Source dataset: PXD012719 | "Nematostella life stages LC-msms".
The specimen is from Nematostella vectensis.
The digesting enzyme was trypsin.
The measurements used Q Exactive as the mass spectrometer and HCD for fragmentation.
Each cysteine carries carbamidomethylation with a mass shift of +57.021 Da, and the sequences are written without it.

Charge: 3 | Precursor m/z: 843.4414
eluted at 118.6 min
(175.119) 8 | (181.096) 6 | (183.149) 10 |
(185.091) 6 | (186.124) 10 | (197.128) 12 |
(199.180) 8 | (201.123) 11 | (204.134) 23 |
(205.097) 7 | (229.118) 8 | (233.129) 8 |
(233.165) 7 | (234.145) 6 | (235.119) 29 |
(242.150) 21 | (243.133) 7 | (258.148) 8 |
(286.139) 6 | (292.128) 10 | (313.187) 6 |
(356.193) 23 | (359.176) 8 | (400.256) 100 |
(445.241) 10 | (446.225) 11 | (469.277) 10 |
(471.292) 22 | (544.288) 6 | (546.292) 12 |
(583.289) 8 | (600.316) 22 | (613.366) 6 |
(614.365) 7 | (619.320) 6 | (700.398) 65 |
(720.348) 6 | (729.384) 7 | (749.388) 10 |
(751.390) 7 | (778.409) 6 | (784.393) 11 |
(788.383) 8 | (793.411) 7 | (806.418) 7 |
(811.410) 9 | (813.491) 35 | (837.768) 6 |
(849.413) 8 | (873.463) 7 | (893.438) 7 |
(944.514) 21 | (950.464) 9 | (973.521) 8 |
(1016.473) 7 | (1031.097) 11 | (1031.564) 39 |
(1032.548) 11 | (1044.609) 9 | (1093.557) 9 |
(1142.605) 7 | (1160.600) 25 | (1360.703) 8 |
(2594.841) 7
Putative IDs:
  HPLVDKYDLSSLESMISAAAPVGK, 0.90
Calculated monoisotopic mass: 2527.2992 Da | Precursor mass error: +1.2 ppm | Share of listed intensity explained: 57% | Precursor neutral mass: 2527.302 Da
Fragment assignments: 186.124 y2-H2O+; 197.128 internal PV; 201.123 internal LS; 204.134 y2+; 229.118 internal DL; 235.119 b2+; 243.133 internal LE; 400.256 y4+; 471.292 y5+; 544.288 b5-H2O+; 613.366 y7+; 619.320 b11-H2O++; 700.398 y8+; 749.388 b13++; 784.393 b14-NH3++; 813.491 y9+; 837.768 precursor-NH3+++; 849.413 b15-H2O++; 944.514 y10+; 950.464 b8-H2O+; 1031.564 y11+; 1160.600 y12+; 1360.703 y14+